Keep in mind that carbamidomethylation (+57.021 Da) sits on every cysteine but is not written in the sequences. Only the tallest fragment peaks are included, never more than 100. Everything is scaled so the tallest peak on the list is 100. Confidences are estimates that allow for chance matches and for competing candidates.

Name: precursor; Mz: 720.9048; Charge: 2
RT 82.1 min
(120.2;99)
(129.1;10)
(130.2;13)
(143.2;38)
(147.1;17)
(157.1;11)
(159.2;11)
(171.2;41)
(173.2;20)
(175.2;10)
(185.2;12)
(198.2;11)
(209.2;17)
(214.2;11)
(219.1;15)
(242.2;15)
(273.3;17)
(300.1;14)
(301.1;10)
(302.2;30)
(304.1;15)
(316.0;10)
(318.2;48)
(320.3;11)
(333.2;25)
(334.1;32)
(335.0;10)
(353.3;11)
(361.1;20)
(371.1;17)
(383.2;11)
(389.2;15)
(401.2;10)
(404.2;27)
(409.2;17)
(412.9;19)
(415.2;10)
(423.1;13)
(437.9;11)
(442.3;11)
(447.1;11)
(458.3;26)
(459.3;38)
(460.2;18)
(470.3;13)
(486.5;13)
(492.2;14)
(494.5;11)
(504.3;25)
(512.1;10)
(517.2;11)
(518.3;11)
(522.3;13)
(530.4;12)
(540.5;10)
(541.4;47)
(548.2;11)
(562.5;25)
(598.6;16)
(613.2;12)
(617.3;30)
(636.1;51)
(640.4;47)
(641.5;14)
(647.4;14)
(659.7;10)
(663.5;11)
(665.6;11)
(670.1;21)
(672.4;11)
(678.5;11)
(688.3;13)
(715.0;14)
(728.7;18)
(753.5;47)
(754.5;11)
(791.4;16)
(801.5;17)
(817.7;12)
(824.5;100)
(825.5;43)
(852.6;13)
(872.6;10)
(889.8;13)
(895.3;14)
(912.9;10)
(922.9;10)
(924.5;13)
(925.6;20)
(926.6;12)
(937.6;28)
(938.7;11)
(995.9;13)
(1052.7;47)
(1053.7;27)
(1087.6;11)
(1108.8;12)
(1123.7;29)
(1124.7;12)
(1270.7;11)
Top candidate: GLFADLAIVHAWK
Posterior probability: 0.99
Other contenders: -
PTMs: none
Molecular formula: C70H105N17O16
Monoisotopic mass: 1439.7925 Da
Cleavages seen: 11 of 12
Explained peaks: imm(F) 120.2, y1-H2O 129.1, y1-NH3 130.2, a2 143.2, y1 147.1, imm(W) 159.2, b2 171.2, b3-H2O 300.1, b3 318.2, y2 333.2, b4 389.2, y3 404.2, y7^2 412.9, b5 504.3, y4 541.4, y10^2 562.5, b6 617.3, y11^2 636.1, y5 640.4, y5 isotope 641.5, y6 753.5, y6 isotope 754.5, b8 801.5, y7 824.5, y7 isotope 825.5, y8 937.6, y8 isotope 938.7, y9 1052.7, y9 isotope 1053.7, y10 1123.7, y10 isotope 1124.7, y11 1270.7

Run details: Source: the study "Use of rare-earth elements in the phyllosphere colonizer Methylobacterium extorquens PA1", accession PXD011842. Organism: Methylorubrum extorquens PA1. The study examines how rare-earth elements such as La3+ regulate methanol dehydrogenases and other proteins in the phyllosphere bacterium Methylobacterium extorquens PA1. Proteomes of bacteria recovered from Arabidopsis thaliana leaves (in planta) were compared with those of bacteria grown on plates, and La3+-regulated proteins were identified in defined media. Experimental condition: strain: PA1; material: bacterial cells. Enzymatic digestion was performed using trypsin. Recorded with HCD fragmentation (instrument: Orbitrap Fusion). Fragment masses are of low resolution, good to about 0.5 m/z.